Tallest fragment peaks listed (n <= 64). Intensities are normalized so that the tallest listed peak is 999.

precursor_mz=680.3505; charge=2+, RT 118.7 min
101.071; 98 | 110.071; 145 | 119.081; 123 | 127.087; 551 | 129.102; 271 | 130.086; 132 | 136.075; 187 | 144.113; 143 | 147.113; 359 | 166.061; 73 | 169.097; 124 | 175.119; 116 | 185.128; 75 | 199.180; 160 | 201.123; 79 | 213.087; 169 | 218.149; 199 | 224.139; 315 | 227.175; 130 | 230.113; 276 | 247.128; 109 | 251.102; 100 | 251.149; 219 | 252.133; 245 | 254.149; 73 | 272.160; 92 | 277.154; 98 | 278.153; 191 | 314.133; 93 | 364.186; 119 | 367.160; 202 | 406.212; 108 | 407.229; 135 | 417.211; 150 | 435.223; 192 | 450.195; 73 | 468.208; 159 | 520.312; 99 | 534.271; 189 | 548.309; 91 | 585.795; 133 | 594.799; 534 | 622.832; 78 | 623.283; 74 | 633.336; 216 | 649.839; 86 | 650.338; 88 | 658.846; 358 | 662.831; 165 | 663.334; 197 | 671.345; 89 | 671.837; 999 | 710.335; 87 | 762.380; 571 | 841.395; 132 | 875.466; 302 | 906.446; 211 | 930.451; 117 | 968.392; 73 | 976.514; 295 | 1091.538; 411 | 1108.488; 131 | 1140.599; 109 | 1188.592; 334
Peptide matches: {"(carb)-KPDTIEVQQMK": "99%"}
Mods: carbamylation on the N-terminus; Chemical formula: C57H98N16O20S; Monoisotopic mass: 1358.6864 Da; Bonds covered: 10 of 10
Ions assigned:
parent-17^2 671.837
y6 762.380
y10^2 594.799
y9 1091.538
y1 147.113
y10 1188.592
y7 875.466
y8 976.514
y1-18 129.102
b2-17 252.133
b2-18 251.149
y5 633.336
b3-17 367.160
y2 278.153
y4 534.271
internal PD 213.087
b4-17 468.208
a1 144.113
y10-18^2 585.795
y1-17 130.086
b6^2 364.186
y3 406.212
Imm-Q 101.071
internal PDT 314.133
parent-18^2 671.345
b6-17 710.335

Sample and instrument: The sample originates from Homo sapiens. Experimental condition: material: primary fallopian tube epithelial cells. The proteins underwent trypsin digestion. Fragmented using HCD.